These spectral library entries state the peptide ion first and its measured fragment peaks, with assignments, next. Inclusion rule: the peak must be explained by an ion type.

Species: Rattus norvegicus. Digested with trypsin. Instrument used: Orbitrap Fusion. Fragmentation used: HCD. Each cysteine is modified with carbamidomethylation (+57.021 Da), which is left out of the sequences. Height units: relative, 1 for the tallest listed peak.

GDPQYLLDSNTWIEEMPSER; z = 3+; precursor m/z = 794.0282
136.076 ; intensité 0.069 immonium Y
159.092 ; intensité 0.582 immonium W
175.119 ; intensité 0.095 y1
213.088 ; intensité 0.037 int DP
226.119 ; intensité 0.304 int PQ
244.626 ; intensité 0.081 y4^2
259.093 ; intensité 0.046 int EE
277.157 ; intensité 0.039 int YL
287.135 ; intensité 0.047 y2-NH3
389.183 ; intensité 0.098 int PQY
398.167 ; intensité 0.060 b4
418.156 ; intensité 0.045 int DSNT
471.218 ; intensité 0.076 y4-NH3
488.246 ; intensité 0.654 y4
502.265 ; intensité 0.092 int PQYL
561.227 ; intensité 0.183 b5
580.255 ; intensité 0.039 y9-NH3^2
601.282 ; intensité 0.043 y5-H2O
615.351 ; intensité 0.062 int PQYLL
619.287 ; intensité 0.395 y5
674.312 ; intensité 0.251 b6
730.376 ; intensité 0.084 int PQYLLD
748.329 ; intensité 0.426 y6
787.397 ; intensité 0.216 b7
859.366 ; intensité 0.093 y7-H2O
877.371 ; intensité 1.000 y7
990.456 ; intensité 0.632 y8
1176.545 ; intensité 0.149 y9
1186.542 ; intensité 0.054 b11-H2O
1187.530 ; intensité 0.050 b11-NH3
1204.549 ; intensité 0.092 b11
1277.578 ; intensité 0.039 y10
1278.580 ; intensité 0.044 y10 M+1
1390.629 ; intensité 0.045 b12
Match confidence: almost certain, 99%